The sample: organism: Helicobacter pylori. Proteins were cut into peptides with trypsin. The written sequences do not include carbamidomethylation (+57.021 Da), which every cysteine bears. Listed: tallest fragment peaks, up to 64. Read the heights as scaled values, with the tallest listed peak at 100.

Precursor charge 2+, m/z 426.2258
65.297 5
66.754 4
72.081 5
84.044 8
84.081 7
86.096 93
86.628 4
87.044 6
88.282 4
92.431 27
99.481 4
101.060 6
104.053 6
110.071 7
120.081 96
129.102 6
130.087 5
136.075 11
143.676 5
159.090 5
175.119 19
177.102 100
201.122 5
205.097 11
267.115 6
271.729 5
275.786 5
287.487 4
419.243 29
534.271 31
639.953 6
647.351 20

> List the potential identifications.
#1 GFLDLMR: 0.99

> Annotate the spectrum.
imm. L/I 86.096
imm. M 104.053
imm. F 120.081
y1 175.119
a2 177.102
b2 205.097
y3 419.243
y4 534.271
y5 647.351

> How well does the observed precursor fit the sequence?
Since the calculated m/z is 426.2258, the error works out to -0.1 ppm.

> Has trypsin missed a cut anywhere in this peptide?
Zero.